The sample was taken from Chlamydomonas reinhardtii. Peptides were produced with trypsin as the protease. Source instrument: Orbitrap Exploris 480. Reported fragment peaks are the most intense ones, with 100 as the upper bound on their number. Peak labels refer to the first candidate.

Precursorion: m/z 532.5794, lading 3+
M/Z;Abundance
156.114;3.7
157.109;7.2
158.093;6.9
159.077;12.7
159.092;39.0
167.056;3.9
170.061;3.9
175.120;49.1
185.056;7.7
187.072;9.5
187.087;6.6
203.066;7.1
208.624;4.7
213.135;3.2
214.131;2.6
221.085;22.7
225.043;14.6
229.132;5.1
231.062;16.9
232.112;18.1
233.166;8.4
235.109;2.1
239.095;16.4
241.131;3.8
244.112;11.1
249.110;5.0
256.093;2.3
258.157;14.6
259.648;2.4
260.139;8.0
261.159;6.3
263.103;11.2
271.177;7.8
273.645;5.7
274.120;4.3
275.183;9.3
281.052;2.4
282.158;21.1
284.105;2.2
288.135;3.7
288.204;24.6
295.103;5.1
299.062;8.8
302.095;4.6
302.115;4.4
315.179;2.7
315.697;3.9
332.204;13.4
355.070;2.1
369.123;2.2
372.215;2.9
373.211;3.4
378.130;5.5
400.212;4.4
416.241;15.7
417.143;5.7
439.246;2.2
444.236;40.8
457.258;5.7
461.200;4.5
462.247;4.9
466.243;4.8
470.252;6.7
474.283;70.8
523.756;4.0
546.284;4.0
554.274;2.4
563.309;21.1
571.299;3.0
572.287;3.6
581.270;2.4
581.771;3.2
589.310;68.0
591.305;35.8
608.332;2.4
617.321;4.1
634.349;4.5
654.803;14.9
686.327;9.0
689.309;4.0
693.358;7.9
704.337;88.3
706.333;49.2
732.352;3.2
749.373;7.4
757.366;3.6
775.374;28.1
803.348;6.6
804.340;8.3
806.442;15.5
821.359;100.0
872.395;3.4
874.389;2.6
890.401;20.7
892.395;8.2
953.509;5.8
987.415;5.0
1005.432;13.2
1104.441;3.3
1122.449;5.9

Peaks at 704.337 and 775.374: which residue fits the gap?
The gap amounts to 71.037; the matching residue is alanine (A) at residue mass 71.037.

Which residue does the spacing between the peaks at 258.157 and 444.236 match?
That is a gap of 186.079, so it matches tryptophan (W) (residue mass 186.079).

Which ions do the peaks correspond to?
175.120 -> y_1, 288.204 -> y_2, 474.283 -> y_3, 589.310 -> y_4, 704.337 -> y_5, 775.374 -> y_6, 890.401 -> y_7, 1005.432 -> y_8, 258.157 -> b_2, 444.236 -> b_3, 591.305 -> b_4, 706.333 -> b_5, 821.359 -> b_6, 892.395 -> b_7, 1122.449 -> b_9, 157.109 -> y_1-18, 158.093 -> y_1-17, 271.177 -> y_2-17, 457.258 -> y_3-17, 229.132 -> y_3-17^2, 571.299 -> y_4-18, 572.287 -> y_4-17, 686.327 -> y_5-18, 757.366 -> y_6-18, 872.395 -> y_7-18, 987.415 -> y_8-18, 241.131 -> b_2-17, 689.309 -> b_5-17, 803.348 -> b_6-18, 804.340 -> b_6-17, 874.389 -> b_7-18, 1104.441 -> b_9-18, 416.241 -> a_3, 563.309 -> a_4, 159.077 -> internal-DA-28, 187.072 -> internal-DA, 203.066 -> internal-DD-28, 231.062 -> internal-DD, 235.109 -> internal-FD-28, 260.139 -> internal-TW-28, 263.103 -> internal-FD, 274.120 -> internal-DW-28, 288.135 -> internal-TW, 302.115 -> internal-DW, 378.130 -> internal-FDD, 417.143 -> internal-DDW, 159.092 -> immonium W

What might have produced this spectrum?
RTWFDDADDWLR, 0.99

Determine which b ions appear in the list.
b2, b3, b4, b5, b6, b7 and b9.

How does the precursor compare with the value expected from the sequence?
Calc. m/z 532.5794, error -0.1 ppm.

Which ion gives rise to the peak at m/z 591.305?
For m/z 591.305, the assignment is b_4: the first 4 residues (RTWF), charge 1+.